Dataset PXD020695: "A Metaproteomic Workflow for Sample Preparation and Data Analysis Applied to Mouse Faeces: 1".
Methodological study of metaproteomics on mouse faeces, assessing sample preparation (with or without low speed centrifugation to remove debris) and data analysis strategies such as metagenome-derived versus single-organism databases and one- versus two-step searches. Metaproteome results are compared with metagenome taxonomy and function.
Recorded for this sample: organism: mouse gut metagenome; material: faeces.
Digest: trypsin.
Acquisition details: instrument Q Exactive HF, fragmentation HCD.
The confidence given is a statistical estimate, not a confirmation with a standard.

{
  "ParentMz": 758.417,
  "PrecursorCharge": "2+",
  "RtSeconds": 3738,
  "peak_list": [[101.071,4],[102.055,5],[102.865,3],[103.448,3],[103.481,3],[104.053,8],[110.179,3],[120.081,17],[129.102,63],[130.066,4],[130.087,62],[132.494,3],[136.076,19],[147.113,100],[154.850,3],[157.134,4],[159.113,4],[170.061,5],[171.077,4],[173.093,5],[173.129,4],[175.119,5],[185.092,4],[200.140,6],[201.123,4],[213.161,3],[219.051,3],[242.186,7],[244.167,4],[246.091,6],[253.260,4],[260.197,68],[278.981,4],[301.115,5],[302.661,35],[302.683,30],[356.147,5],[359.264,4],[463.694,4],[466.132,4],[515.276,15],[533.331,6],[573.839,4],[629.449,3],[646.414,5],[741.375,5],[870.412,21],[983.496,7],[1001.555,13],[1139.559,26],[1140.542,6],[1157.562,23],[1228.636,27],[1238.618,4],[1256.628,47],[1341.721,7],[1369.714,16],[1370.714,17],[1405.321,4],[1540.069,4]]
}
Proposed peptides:
* MNLRPEEISSVIK | 99%
Mods: none
Matched intensity: 74%
Bonds covered: 8 of 12
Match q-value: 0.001
Neutral mass: 1514.819 Da
Order not shown by the fragments: M1-N2, L3-R4, P5-E6
Fragment ions: 102.055 (E immonium) | 104.053 (M immonium) | 129.102 (y1-H2O) | 130.087 (y1-NH3) | 147.113 (y1) | 173.129 (internal IS-CO) | 201.123 (internal IS) | 213.161 (internal VI) | 242.186 (y2-H2O) | 246.091 (b2) | 260.197 (y2) | 356.147 (internal PEE) | 359.264 (y3) | 515.276 (b4) | 533.331 (y5) | 646.414 (y6) | 741.375 (b6) | 870.412 (b7) | 983.496 (b8) | 1001.555 (y9) | 1139.559 (b10-H2O) | 1140.542 (b10-NH3) | 1157.562 (b10) | 1228.636 (a11) | 1238.618 (b11-H2O) | 1256.628 (b11) | 1341.721 (a12) | 1369.714 (b12) | 1370.714 (b12 isotope)